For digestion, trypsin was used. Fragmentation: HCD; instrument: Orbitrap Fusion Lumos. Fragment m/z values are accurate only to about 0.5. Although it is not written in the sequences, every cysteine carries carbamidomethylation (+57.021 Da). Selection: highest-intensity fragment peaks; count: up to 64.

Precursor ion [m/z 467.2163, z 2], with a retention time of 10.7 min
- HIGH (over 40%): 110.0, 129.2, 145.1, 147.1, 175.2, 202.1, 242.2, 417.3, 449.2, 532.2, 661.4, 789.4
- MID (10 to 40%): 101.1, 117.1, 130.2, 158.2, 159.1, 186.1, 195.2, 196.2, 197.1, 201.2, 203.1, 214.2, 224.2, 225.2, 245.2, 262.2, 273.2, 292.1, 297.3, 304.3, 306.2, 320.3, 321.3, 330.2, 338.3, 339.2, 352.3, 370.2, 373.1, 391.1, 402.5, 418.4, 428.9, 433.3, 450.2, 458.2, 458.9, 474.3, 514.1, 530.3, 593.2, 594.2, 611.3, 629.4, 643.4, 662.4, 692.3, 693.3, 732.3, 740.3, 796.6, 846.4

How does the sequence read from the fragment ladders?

Given a precursor m/z of 467.2163 and a charge of 2+, the neutral mass equals 932.418 Da.

y fragments, read from the C-terminus, starting with one water and one proton (19.018):
y1 175.2: +156.2 = R
y2 304.3: +129.1 = E
y3 417.3: +113.0 = L/I
y4 532.2: +114.9 = D
y5 661.4: +129.2 = E
y6 732.3: +70.9 = A
y7 789.4: +57.1 = G
y8 846.4: +57.0 = G
Taking the last y ion from MH+ leaves 87.0 = S

In the b series, reading runs from the N-terminus and begins at a proton (1.007):
b2 145.1: +144.1 = a gap (could be G + S, in either order)
b3 202.1: +57.0 = G
b4 273.2: +71.1 = A

Match = SGGAEDLER, mass (calc.) = 932.420 Da. The ladders do not distinguish L from I.

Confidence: near certain, 99%
Peak annotations:
117.1  a2
145.1  b2
158.2  y1-NH3
175.2  y1
202.1  b3
273.2  b4
304.3  y2
417.3  y3
418.4  y3 13C
458.2  parent-H2O^2
532.2  y4
661.4  y5
662.4  y5 13C
732.3  y6
789.4  y7
846.4  y8